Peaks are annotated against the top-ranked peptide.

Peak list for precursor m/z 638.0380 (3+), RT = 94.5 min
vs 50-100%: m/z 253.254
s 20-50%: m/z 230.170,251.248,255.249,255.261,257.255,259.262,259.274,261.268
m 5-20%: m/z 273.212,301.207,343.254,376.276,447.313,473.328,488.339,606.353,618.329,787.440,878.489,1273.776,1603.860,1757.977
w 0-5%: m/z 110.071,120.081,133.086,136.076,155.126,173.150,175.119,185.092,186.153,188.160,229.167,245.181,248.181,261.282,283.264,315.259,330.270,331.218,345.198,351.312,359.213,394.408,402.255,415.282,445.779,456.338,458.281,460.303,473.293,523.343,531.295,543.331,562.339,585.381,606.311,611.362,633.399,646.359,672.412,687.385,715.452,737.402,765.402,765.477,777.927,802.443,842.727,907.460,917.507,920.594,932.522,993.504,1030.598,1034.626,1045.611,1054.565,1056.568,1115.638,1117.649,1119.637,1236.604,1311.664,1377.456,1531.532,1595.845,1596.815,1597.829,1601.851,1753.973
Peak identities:
120.081,imm(F)
230.170,tag ion
273.212,a1
301.207,b1
376.276,y1
402.255,b2
447.313,y2
460.303,y4^2+
531.295,b3
562.339,y3
618.329,b4
737.402,a5
765.402,b5
878.489,b6
993.504,b7
1034.626,y5
Candidates:
1. [TMT6plex]-ATESFIDK[TMT6plex]DAK[TMT6plex], 90%
Bonds covered: 10 of 10
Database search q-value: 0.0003
Protein match: Major vault protein (MGAL_10B032723, A0A8B6C603)
Protein's organism: Mytilus galloprovincialis
Precursor neutral mass: 1911.092 Da
Order not shown by the fragments: none

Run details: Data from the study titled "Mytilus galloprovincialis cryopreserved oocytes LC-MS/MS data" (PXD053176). The sample was taken from Mytilus galloprovincialis. Experimental condition: material: oocytes; multiplexed conditions: seawater control, DMSO 1.5 M, ethylene glycol 1.5 M, each cryoprotectant with flash freezing or monitored slow freezing; fraction: 4. Digestion protease: trypsin. MS/MS acquired on LTQ Orbitrap Elite.